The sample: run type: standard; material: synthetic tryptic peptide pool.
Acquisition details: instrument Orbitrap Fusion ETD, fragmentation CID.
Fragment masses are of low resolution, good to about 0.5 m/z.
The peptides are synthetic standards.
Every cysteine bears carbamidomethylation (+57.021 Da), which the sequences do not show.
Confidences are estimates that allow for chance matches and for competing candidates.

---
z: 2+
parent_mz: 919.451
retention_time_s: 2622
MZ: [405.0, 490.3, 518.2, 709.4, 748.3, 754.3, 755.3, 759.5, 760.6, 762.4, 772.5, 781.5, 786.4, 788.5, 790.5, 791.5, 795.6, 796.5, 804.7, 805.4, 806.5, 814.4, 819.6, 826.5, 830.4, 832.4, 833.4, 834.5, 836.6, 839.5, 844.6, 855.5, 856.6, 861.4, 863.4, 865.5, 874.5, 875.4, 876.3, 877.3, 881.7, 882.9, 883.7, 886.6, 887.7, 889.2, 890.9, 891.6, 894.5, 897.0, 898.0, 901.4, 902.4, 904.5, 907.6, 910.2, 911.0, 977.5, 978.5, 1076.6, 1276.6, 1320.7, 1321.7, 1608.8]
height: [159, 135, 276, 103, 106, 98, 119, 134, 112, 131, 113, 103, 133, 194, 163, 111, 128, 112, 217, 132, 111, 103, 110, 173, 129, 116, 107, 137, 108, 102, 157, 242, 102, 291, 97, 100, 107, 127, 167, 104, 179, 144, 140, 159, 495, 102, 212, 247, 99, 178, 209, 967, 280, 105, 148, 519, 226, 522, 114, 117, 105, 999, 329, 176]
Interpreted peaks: 781.5 y7; 977.5 y9; 1076.6 y10; 1320.7 y12; 405.0 b3; 518.2 b4; 762.4 b6; 861.4 b7; 863.4 y8-NH3; 490.3 a4; 910.2 prec-H2O++; 978.5 y9 iso1; 1321.7 y12 iso1
Rank 1: PCM(+15.99)IPFVPVAYDTSPK
Match probability: 90%
Modifications: oxidation on M3; Elemental formula: C84H128N18O24S2; Share of listed intensity explained: 31%; Cleavage: one end was not made by the enzyme; Order not fixed by the main ion series: P1-M3, P5-F6, P8-V9, A10-K16